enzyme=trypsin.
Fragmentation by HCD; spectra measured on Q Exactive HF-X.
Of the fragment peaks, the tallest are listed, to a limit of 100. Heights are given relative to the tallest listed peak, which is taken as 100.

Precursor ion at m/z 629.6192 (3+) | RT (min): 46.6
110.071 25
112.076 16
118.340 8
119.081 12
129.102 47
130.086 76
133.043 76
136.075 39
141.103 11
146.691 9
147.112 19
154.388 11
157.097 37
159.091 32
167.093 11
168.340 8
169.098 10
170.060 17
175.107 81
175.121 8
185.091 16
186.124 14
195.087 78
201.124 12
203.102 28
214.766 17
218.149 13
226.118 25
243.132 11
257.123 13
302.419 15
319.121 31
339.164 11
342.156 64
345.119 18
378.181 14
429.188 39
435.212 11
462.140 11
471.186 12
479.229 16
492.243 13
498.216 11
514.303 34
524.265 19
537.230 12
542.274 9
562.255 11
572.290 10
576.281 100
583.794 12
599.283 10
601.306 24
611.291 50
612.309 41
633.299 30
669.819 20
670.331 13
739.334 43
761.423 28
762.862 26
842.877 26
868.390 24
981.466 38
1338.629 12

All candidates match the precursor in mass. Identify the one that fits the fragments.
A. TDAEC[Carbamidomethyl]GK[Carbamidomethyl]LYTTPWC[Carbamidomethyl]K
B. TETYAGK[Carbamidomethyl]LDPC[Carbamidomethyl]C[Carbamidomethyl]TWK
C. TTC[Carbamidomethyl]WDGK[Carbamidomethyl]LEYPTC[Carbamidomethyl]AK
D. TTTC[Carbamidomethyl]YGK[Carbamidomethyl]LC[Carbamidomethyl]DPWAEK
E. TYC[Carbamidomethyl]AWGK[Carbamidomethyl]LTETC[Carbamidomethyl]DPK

Best fit: C
Ion matches (b and y): 1 for A, 1 for B, 15 for C, 3 for D and 1 for E.

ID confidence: probable, 90%
Ion assignments:
129.102	y(1)-H2O
130.086	y(1)-NH3
133.043	imm C(cam)
136.075	imm Y
147.112	y(1)
159.091	imm W
175.107	a(2)
185.091	b(2)-H2O
201.124	y(2)-NH3
203.102	b(2)
218.149	y(2)
243.132	internal LE
345.119	b(3)-H2O
378.181	y(3)
462.140	internal C[Carbamidomethyl]WD
479.229	y(4)
562.255	y(13)+++
576.281	y(5)
583.794	y(9)++
612.309	y(10)++
669.819	y(11)++
739.334	y(6)
762.862	y(12)++
842.877	y(13)++
868.390	y(7)
981.466	y(8)
1338.629	y(11)